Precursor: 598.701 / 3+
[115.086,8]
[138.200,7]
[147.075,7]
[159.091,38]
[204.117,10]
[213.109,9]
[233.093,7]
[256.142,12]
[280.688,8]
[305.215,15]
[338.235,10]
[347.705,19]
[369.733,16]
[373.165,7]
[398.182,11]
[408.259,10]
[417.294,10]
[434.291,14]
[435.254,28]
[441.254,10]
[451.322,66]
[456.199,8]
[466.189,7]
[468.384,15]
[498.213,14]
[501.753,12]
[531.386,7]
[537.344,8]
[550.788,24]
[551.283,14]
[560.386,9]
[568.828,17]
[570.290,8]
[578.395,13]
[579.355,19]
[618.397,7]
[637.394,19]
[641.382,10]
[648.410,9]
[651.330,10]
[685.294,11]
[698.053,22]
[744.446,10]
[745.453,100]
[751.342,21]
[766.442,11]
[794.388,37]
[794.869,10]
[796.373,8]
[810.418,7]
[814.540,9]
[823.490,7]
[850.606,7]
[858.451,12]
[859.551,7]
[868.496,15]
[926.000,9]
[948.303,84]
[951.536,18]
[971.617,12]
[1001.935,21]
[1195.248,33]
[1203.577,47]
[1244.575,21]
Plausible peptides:
1) [TMTpro]-LAAGQLLWWK[TMTpro]	0.90
Theoretical neutral mass: 1793.0849 Da | Backbone bonds with an ion: 4 of 9 | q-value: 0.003 | Taxon: Homo sapiens | Measured neutral mass: 1793.081 Da
Peak annotations:
[115.086,8] (?)
[138.200,7] (?)
[147.075,7] (?)
[159.091,38] (imm W)
[204.117,10] (?)
[213.109,9] (?)
[233.093,7] (?)
[256.142,12] (?)
[280.688,8] (?)
[305.215,15] (tag ion)
[338.235,10] (?)
[347.705,19] (?)
[369.733,16] (?)
[373.165,7] (?)
[398.182,11] (?)
[408.259,10] (?)
[417.294,10] (?)
[434.291,14] (y1-17)
[435.254,28] (?)
[441.254,10] (?)
[451.322,66] (y1)
[456.199,8] (?)
[466.189,7] (?)
[468.384,15] (?)
[498.213,14] (?)
[501.753,12] (?)
[531.386,7] (?)
[537.344,8] (?)
[550.788,24] (?)
[551.283,14] (?)
[560.386,9] (?)
[568.828,17] (?)
[570.290,8] (?)
[578.395,13] (?)
[579.355,19] (?)
[618.397,7] (?)
[637.394,19] (y2)
[641.382,10] (?)
[648.410,9] (?)
[651.330,10] (?)
[685.294,11] (?)
[698.053,22] (?)
[744.446,10] (?)
[745.453,100] (b5)
[751.342,21] (?)
[766.442,11] (?)
[794.388,37] (?)
[794.869,10] (?)
[796.373,8] (?)
[810.418,7] (?)
[814.540,9] (?)
[823.490,7] (y3)
[850.606,7] (?)
[858.451,12] (?)
[859.551,7] (?)
[868.496,15] (?)
[926.000,9] (?)
[948.303,84] (?)
[951.536,18] (?)
[971.617,12] (b7)
[1001.935,21] (?)
[1195.248,33] (?)
[1203.577,47] (?)
[1244.575,21] (?)

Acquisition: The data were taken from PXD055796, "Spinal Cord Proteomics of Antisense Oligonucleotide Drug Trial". Sample organism: Homo sapiens. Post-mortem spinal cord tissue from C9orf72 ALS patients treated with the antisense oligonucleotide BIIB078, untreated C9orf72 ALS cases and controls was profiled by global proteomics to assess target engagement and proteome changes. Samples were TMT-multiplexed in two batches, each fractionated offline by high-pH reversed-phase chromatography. The sample: run type: fraction series; material: spinal cord tissue; extract: high-pH reversed-phase peptide fraction; fraction: 57. The enzyme used for digestion was trypsin. MS instrument: Orbitrap Astral | fragmentation: HCD.